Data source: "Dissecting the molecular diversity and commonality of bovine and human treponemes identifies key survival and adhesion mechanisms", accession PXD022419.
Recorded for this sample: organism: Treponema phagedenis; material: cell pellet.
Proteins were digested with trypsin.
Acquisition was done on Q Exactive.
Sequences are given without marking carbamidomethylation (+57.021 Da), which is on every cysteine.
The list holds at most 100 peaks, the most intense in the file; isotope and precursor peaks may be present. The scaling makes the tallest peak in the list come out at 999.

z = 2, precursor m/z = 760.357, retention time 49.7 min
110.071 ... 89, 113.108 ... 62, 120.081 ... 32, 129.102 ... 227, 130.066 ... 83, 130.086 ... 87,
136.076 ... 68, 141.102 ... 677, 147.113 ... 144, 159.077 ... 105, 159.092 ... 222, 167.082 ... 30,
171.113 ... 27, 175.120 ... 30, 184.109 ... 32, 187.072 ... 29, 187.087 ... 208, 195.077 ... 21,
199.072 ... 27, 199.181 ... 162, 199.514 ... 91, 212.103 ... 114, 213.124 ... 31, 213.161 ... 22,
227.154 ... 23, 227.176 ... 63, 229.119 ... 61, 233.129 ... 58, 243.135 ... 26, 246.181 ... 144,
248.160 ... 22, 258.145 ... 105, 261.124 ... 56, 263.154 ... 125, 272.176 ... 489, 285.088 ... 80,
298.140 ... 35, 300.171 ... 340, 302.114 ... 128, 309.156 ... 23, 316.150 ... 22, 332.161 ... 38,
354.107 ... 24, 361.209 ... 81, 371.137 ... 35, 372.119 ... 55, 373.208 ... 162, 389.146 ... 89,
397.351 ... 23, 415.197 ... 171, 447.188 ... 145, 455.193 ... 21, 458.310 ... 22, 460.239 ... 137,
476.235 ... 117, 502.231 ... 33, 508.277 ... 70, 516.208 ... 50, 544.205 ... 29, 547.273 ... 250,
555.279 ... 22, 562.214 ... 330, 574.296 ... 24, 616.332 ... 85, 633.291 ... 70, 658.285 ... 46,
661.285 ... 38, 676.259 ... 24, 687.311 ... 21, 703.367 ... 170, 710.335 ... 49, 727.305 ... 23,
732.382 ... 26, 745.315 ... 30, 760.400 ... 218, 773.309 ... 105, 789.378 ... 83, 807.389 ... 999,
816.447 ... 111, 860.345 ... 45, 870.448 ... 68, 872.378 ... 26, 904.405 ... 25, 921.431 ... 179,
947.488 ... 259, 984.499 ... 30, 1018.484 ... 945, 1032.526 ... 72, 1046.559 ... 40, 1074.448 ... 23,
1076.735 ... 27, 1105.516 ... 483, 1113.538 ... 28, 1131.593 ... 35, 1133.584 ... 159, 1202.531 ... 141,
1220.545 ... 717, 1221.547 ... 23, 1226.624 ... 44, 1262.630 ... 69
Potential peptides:
  LWDSPNPYADDVK, 0.99
Modified residues: none | Molecular formula: C69H98N16O23 | Monoisotopic mass: 1518.6991 Da | Explained intensity: 60% | Bonds covered: 11 of 12 | Observed mass: 1518.699 Da | Order taken from the database: L1-W2
Ions assigned: {"129.102": "y1-H2O", "130.086": "y1-NH3", "136.076": "immonium Y", "147.113": "y1", "159.092": "immonium W", "184.109": "PN-CO internal", "187.072": "AD internal", "212.103": "PN internal", "233.129": "PY-CO internal", "246.181": "y2", "261.124": "PY internal", "272.176": "a2", "300.171": "b2", "302.114": "WD internal", "309.156": "PNP internal", "332.161": "PYA internal", "361.209": "y3", "371.137": "WDS-H2O internal", "389.146": "WDS internal", "415.197": "b3", "447.188": "PYAD internal", "476.235": "y4", "502.231": "b4", "547.273": "y5", "562.214": "PYADD internal", "658.285": "PNPYAD internal", "661.285": "PYADDV internal", "710.335": "y6", "789.378": "y7-H2O", "807.389": "y7", "904.405": "y8-NH3", "921.431": "y8", "1018.484": "y9", "1105.516": "y10", "1202.531": "y11-H2O", "1220.545": "y11", "1221.547": "y11 13C"}
Probable second peptide in the scan: SAVESVMLSGVSPEK (2+), giving b2 159.077, b3 258.145, y3 373.208, y4 460.239, y6 616.332, y7 703.367, y8 816.447, y9 947.488, y10 1046.559, y11 1133.584, y12 1262.630